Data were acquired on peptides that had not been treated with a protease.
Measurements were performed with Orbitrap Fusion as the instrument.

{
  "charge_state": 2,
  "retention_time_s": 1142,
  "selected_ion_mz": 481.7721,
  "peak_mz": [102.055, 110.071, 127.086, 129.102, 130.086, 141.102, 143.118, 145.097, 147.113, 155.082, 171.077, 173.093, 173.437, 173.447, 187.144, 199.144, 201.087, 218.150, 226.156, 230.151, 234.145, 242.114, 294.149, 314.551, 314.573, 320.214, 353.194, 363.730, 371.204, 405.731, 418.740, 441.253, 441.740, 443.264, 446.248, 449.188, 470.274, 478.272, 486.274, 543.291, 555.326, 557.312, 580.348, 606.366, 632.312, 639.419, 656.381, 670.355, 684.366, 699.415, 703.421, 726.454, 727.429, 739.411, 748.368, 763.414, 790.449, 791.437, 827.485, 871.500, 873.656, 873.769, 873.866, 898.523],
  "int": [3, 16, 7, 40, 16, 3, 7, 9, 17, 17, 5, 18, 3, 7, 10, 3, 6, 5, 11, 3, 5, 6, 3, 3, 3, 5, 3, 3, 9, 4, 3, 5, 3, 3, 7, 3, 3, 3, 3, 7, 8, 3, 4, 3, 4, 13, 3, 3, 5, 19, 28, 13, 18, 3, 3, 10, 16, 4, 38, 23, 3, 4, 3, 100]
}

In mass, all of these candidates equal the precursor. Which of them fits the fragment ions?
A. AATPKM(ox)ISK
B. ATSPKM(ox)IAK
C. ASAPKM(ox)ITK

Choose B, ATSPKM(ox)IAK.

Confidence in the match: 0.99
Assigned peaks:
y(1)-H2O: 129.102
y(1)-NH3: 130.086
a(2): 145.097
y(1): 147.113
b(2)-H2O: 155.082
b(2): 173.093
y(2): 218.150
b(3)-H2O: 242.114
y(8)^2+: 446.248
y(4): 478.272
internal PKM(ox)I: 486.274
internal PKM(ox)IA: 557.312
y(5): 606.366
b(6): 632.312
y(6)-CH4SO: 639.419
y(6): 703.421
y(7)-CH4SO: 726.454
y(7): 790.449